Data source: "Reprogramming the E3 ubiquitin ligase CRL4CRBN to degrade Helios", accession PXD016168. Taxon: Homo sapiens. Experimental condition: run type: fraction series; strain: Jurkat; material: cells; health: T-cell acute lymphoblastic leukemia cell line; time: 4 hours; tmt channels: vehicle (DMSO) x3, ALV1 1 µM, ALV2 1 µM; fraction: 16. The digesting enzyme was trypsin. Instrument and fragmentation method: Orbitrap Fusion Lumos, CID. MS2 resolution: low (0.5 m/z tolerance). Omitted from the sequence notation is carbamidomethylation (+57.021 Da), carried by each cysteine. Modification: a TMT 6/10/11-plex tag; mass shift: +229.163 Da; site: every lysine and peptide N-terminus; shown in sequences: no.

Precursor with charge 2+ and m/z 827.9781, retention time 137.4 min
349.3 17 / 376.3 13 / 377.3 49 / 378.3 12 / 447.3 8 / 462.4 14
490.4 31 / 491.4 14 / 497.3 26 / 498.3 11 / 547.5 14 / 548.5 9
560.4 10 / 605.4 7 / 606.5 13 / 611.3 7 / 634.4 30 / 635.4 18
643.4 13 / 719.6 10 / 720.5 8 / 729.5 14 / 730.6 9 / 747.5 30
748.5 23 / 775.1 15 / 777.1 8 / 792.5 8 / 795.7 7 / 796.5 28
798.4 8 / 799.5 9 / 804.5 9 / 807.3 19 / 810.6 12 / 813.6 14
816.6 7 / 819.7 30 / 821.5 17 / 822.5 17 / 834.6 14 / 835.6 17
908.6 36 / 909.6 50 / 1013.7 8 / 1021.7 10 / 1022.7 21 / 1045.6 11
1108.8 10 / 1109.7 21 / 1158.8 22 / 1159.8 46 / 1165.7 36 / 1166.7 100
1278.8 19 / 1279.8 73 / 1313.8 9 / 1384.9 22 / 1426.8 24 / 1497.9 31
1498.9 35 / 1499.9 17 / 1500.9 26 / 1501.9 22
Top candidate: FIGSISPLNPQPR
Confidence in the match: near certain, 99%
Mods: only the fixed ones | Monoisotopic mass: 1653.9405 Da | Precursor mass error: +0.7 ppm | Bonds covered: 8 of 12 | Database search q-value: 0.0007 | Source protein: Microtubule organization protein AKNA (AKNA, Q7Z591) | Organism: Homo sapiens | Observed mass: 1653.942 Da
Annotation: 349.3 a(1); 377.3 b(1); 378.3 b(1) 13C; 462.4 a(2); 490.4 b(2); 497.3 y(4); 498.3 y(4) 13C; 547.5 b(3); 606.5 a(4); 611.3 y(5); 634.4 b(4); 719.6 a(5); 729.5 b(5)-H2O; 747.5 b(5); 804.5 y(7)-NH3; 816.6 b(6)-H2O; 821.5 y(7); 834.6 b(6); 908.6 y(8); 1021.7 y(9); 1108.8 y(10); 1158.8 b(9); 1165.7 y(11); 1278.8 y(12)